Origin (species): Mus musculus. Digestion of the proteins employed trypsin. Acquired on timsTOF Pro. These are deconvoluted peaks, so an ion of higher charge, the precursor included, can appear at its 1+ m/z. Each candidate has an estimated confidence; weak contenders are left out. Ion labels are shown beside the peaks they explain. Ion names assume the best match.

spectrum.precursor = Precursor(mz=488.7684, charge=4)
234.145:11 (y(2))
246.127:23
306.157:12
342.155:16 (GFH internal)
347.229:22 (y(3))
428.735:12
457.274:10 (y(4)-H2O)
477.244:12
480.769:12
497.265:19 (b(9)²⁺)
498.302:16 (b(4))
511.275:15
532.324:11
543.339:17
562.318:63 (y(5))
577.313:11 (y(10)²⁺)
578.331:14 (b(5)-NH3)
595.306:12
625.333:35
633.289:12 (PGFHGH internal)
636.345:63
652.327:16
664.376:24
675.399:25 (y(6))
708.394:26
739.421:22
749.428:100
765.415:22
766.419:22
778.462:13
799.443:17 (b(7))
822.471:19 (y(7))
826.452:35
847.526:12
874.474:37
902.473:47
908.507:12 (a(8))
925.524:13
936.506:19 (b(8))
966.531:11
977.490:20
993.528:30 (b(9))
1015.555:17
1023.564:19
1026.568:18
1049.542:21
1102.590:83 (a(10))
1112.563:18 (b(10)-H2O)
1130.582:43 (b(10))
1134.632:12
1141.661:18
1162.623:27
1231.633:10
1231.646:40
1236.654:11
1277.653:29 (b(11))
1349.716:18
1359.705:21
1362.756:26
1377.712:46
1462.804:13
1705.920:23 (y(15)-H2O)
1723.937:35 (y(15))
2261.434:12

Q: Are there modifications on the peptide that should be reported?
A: No.

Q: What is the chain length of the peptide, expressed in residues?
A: Its length is 17 residues.

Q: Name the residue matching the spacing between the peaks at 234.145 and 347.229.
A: The match is leucine or isoleucine (L/I): gap 113.084, residue mass 113.084.

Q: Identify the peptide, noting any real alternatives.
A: DILRPGFHGHFLSQLSK, confident